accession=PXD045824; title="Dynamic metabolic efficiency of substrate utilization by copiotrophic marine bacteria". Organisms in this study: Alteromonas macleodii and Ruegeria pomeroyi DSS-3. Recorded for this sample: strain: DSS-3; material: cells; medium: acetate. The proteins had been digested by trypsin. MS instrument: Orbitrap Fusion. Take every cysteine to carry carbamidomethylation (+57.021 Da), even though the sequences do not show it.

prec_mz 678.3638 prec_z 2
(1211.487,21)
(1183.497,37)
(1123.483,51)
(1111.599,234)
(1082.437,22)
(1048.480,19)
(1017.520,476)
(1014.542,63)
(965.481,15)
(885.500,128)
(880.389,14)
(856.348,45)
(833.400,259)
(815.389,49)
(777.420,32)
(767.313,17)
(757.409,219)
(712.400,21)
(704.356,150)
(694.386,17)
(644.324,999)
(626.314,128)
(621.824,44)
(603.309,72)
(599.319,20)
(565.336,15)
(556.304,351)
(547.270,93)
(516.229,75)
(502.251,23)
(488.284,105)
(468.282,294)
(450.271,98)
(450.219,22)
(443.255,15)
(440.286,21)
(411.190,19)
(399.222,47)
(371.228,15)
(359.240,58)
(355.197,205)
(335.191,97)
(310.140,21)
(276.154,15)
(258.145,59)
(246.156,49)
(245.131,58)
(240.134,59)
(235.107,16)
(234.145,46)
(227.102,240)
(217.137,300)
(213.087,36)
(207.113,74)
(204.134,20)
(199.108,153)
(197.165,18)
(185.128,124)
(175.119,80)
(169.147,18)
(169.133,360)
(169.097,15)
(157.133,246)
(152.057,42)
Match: LMPEKLPPDTSK
ID confidence: very strong, 99%
Modified residues: none; Precursor error: -2.6 ppm; Matched intensity: 59%; Bonds covered: 10 of 11; Source protein: Propionyl-CoA carboxylase alpha chain (pccA, Q5LUF3); Taxon: Ruegeria pomeroyi; Residues whose order the peaks leave open: S11-K12
Fragment annotation:
| m/z | ion |
|---|---|
| 199.108 | PE-CO internal |
| 213.087 | PD internal |
| 217.137 | a2 |
| 227.102 | PE internal |
| 234.145 | y2 |
| 240.134 | EK-H2O internal |
| 245.131 | b2 |
| 258.145 | EK internal |
| 310.140 | PPD internal |
| 335.191 | y3 |
| 355.197 | PEK internal |
| 371.228 | EKL internal |
| 443.255 | y8 2+ |
| 450.219 | y4 |
| 468.282 | PEKL internal |
| 547.270 | y5 |
| 556.304 | y10 2+ |
| 565.336 | PEKLP internal |
| 599.319 | b5 |
| 621.824 | y11 2+ |
| 626.314 | y6-H2O |
| 644.324 | y6 |
| 694.386 | b6-H2O |
| 712.400 | b6 |
| 757.409 | y7 |
| 885.500 | y8 |
| 1014.542 | y9 |
| 1111.599 | y10 |